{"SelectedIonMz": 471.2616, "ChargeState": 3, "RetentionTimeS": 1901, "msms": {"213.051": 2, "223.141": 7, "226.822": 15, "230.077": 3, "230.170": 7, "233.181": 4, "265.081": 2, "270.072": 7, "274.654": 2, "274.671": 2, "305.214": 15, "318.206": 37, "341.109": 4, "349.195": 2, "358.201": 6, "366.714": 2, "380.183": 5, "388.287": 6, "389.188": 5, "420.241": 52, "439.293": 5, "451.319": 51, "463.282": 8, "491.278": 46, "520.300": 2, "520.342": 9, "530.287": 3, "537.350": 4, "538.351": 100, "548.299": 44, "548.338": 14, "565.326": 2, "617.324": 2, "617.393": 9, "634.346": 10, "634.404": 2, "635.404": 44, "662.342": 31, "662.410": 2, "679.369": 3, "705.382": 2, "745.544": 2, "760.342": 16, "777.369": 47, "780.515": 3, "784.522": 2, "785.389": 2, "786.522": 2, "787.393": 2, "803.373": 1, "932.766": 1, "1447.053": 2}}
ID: (tmtpro)-DAGNDPSK(tmtpro) (near certain, 99%)
Modifications: a TMTpro tag on the N-terminus and a TMTpro tag on K8
Error: +2.1 ppm
Intensity explained: 80%
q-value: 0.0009
Protein's organism: Bdellovibrio bacteriovorus
Observed mass: 1410.763 Da
Order not fixed by the main ion series: none
Matched peaks: internal-ND (230.08), tag ion (305.21), y3++ (318.21), y4-H2O++ (366.71), b1 (420.24), y1 (451.32), a2 (463.28), b2 (491.28), a3 (520.30), y2-H2O (520.34), b3-H2O (530.29), y2 (538.35), b3 (548.30), y3-H2O (617.39), a4 (634.35), y3 (635.40), b4 (662.34), b5-NH3 (760.34), b5 (777.37)

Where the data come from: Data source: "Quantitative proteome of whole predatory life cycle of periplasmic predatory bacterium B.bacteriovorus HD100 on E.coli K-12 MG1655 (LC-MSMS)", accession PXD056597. In terms of species, the sample is from Bdellovibrio bacteriovorus HD100. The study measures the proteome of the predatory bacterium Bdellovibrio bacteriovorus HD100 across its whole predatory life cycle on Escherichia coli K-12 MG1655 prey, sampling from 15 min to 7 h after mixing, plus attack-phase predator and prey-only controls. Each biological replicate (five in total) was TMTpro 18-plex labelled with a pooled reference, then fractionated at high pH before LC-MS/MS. Sample conditions: strain: HD100 and K-12 MG1655; material: cell pellet; genotype: wild type; medium: Ca/HEPES buffer. Digestion enzyme: trypsin. Instrument = Orbitrap Fusion Lumos.